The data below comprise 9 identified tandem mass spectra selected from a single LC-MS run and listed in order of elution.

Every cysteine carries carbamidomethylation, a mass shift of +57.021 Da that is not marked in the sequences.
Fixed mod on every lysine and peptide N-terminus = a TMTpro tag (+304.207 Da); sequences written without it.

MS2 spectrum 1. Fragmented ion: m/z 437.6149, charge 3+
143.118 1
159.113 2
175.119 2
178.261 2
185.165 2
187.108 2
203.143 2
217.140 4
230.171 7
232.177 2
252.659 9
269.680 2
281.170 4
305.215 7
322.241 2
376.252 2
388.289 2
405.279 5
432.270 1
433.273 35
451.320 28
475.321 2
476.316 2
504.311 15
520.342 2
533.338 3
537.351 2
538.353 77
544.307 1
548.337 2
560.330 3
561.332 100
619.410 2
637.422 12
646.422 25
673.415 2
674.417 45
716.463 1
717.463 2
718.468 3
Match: QAGLVSK
Conf.: confident, 99%
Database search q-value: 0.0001
Protein: Enoyl-CoA hydratase, mitochondrial (Echs1, Q8BH95)
Fragment annotation:
VS-CO internal	159.113
VS internal	187.108
y2++	269.680
tag ion	305.215
a1	405.279
b1	433.273
y1	451.320
a2	476.316
b2	504.311
y2-H2O	520.342
a3	533.338
y2	538.353
b3-NH3	544.307
b3	561.332
y3-H2O	619.410
y3	637.422
a4	646.422
b4	674.417

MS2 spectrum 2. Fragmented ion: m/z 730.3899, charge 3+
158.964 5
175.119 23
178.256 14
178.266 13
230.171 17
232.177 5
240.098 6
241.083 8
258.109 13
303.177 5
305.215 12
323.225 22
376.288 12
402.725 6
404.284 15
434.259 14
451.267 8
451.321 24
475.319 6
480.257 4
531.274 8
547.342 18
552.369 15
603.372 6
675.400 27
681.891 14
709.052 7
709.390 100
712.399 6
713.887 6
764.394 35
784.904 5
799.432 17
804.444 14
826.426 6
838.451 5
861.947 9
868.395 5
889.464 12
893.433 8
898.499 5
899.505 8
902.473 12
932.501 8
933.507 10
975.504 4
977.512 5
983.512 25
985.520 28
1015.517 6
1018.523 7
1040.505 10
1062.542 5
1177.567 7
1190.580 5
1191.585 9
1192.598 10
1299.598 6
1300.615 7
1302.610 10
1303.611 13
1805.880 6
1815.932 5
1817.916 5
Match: ELQEQM[Oxidation]SRGDPFK
Conf.: fairly confident, 90%
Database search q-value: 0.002
Protein: eIF5-mimic protein 2 (Bzw1, Q9CQC6)
Fragment annotation:
tag ion	305.215
b1	434.259
y1	451.321
b2	547.342
b3	675.400
prec-CH4SO+++	709.052
b4	804.444
b5	932.501

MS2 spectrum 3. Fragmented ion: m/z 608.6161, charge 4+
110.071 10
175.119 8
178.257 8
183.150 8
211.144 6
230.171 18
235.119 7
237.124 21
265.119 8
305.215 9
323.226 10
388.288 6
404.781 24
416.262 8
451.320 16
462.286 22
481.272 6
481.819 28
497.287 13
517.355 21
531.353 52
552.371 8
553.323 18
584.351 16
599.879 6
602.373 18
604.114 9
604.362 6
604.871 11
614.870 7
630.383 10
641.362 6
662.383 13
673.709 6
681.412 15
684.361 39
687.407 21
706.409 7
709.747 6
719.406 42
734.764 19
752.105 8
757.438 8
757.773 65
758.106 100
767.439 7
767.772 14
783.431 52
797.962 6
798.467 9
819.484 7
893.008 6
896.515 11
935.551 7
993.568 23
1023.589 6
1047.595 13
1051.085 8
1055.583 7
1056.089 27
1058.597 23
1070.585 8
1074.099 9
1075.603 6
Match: GTVGSILDRKDETK
Conf.: fairly confident, 90%
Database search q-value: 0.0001
Protein: ATP-binding cassette sub-family E member 1 (Abce1, P61222)
Fragment annotation:
tag ion	305.215
y1	451.320
y6+++	462.286
y2	552.371
b11+++	584.351
prec-H2O++++	604.114
prec-NH3++++	604.362
y5++	614.870
y3	681.412
b5	706.409
y8-H2O++	797.962
y8-NH3++	798.467
b6	819.484
y11++	935.551
b8	1047.595
Probably mixed in: KAPGVM[Oxidation]DNPLVMHQLR, charge 4, m/z 608.35; its peaks: y1 175.119, y3 416.262, y4 553.323, y5 684.361, y6 783.431, y7 896.515, y8 993.568

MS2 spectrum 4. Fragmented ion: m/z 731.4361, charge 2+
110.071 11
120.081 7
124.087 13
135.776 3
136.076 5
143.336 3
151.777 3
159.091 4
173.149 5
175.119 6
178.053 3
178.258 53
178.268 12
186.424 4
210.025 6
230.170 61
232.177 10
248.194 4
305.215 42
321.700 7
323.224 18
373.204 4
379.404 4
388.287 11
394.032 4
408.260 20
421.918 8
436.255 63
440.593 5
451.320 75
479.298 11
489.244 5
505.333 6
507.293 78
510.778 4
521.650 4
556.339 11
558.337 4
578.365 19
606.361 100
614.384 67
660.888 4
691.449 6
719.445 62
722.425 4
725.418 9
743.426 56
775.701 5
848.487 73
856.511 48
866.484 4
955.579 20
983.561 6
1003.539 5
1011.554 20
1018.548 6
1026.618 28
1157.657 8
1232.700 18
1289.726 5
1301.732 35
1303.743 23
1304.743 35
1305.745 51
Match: MAVIEYK
Conf.: confident, 99%
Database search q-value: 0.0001
Protein: Large ribosomal subunit protein bL17m (Mrpl17, Q9D8P4)
Fragment annotation:
immonium Y	136.076
tag ion	305.215
a1	408.260
b1	436.255
y1	451.320
a2	479.298
b2	507.293
a3	578.365
b3	606.361
y2	614.384
a4	691.449
b4	719.445
prec-H2O++	722.425
y3-H2O	725.418
y3	743.426
b5	848.487
y4	856.511
y5	955.579
a6	983.561
b6	1011.554
y6	1026.618

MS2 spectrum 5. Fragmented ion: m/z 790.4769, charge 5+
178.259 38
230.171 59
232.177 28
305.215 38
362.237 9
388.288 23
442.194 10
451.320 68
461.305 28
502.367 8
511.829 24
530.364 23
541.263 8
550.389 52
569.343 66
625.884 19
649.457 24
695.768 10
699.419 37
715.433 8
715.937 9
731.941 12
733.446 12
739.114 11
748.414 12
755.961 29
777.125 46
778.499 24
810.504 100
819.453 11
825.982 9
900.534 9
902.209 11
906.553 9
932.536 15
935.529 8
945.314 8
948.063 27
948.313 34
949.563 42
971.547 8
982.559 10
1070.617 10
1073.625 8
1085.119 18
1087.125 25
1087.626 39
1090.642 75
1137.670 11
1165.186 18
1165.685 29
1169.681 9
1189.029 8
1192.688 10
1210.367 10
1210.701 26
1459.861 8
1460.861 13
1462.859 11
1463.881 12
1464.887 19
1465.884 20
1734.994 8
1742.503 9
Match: GLKDDLFLAAKEDPKPSQEVVK
Conf.: confident, 99%
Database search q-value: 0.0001
Protein: Histone-lysine N-methyltransferase Smyd1 (Smyd1, P97443)
Fragment annotation:
tag ion	305.215
b1	362.237
PSQE internal	442.194
y1	451.320
PK-CO internal	502.367
b4++	511.829
PK internal	530.364
PSQEV internal	541.263
y2	550.389
b5++	569.343
b6++	625.884
y3	649.457
b11+++	695.768
b7++	699.419
AKED internal	748.414
b8++	755.961
b13+++	777.125
y4	778.499
y9++	810.504
y5	906.553
y11++	932.536
PKPSQE internal	971.547
y7-NH3	1073.625
y7	1090.642
b5	1137.670
b13++	1165.186
b13++ M+1	1165.685

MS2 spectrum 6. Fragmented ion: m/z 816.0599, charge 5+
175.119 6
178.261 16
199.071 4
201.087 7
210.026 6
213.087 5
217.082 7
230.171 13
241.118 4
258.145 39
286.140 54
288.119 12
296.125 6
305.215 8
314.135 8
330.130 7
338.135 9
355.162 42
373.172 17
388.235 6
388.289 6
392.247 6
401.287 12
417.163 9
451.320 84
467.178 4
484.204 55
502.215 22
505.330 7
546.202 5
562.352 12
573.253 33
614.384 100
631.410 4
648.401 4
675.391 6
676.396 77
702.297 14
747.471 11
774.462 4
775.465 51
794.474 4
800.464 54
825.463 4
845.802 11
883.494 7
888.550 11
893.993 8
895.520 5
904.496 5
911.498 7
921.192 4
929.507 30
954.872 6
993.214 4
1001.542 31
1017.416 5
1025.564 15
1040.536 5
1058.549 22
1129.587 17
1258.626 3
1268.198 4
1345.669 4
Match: SLGNVINPDTIISGGKDHSKEPPYGADILR
Conf.: confident, 99%
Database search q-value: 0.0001
Protein: Isoleucine--tRNA ligase, mitochondrial (Iars2, Q8BIJ6)
Fragment annotation:
y1	175.119
ISG internal	258.145
PDT-H2O internal	296.125
tag ion	305.215
PDT internal	314.135
b1	392.247
y3	401.287
b2	505.330
b3	562.352
a4	648.401
b4	676.396
a5	747.471
b5	775.465
y12++	825.463
y18+++	845.802
y19+++	883.494
b6	888.550
y13++	893.993
y8	904.496
y20+++	921.192
y21+++	954.872
y22+++	993.214
y9	1001.542
y23+++	1025.564
y18++	1268.198

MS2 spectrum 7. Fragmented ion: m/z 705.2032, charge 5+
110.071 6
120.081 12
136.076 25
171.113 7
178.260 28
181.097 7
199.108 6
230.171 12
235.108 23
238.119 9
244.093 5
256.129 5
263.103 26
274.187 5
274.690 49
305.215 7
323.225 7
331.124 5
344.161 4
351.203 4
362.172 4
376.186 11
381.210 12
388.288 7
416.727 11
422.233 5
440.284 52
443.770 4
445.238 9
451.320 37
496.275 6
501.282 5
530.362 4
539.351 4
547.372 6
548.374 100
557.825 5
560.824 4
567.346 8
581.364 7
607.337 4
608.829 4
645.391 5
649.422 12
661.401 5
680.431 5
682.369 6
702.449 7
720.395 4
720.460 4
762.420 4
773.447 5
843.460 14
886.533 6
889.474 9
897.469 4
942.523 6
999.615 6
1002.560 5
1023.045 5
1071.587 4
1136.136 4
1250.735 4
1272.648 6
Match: DFIYVSQDPKDQLLLGPTYATPK
Conf.: fairly confident, 90%
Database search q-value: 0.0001
Protein: Trifunctional enzyme subunit beta, mitochondrial (Hadhb, Q99JY0)
Fragment annotation:
immonium F	120.081
immonium Y	136.076
LG internal	171.113
PT-H2O internal	181.097
PT internal	199.108
YA internal	235.108
GPT-H2O internal	238.119
QD internal	244.093
GPT internal	256.129
y2++	274.690
tag ion	305.215
SQD internal	331.124
PTY-H2O internal	344.161
PTY internal	362.172
y1	451.320
y2-H2O	530.362
y2	548.374
y8-H2O++	560.824
DPK internal	645.391
y3	649.422
y4-H2O	702.449
y4	720.460
QDPK internal	773.447
b4	843.460
PKDQL internal	886.533
b5	942.523
PKDQLL internal	999.615
b12++	1023.045
b14++	1136.136
b8	1272.648

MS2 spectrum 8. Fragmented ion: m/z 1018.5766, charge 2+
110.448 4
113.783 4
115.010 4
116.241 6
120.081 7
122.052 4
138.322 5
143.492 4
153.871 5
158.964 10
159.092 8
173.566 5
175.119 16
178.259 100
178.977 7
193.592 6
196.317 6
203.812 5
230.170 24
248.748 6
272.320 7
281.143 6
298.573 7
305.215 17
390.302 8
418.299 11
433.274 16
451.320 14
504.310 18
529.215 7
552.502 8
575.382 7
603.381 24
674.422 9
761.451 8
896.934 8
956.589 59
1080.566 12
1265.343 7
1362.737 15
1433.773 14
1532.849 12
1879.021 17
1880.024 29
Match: GAAVASGFDGAIQLVSLR
Conf.: fairly confident, 90%
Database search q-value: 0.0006
Protein: Agrin (Agrn, A2ASQ1)
Fragment annotation:
immonium F	120.081
y1	175.119
tag ion	305.215
b2	433.274
b3	504.310
a4	575.382
b4	603.381
b5	674.422
b6	761.451
y9	956.589
b9	1080.566
y13	1362.737
y14	1433.773
y15	1532.849

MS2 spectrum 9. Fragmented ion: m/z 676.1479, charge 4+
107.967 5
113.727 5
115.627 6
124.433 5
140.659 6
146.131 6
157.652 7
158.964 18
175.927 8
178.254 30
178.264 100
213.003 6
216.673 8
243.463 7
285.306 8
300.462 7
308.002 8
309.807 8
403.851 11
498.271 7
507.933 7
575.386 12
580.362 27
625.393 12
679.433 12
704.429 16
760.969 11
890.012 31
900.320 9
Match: WLIKEELEEMLVEK
Conf.: fairly confident, 90%
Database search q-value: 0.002
Protein: Small ribosomal subunit protein uS9m (Mrps9, Q9D7N3)
Fragment annotation:
b4++	575.386
y2	580.362
y3	679.433
b6++	704.429
b7++	760.969
b9++	890.012

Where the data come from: This sample is of Mus musculus origin. The sample: material: heart. Digestion of the proteins employed trypsin. Data were collected with HCD fragmentation on Orbitrap Fusion Lumos.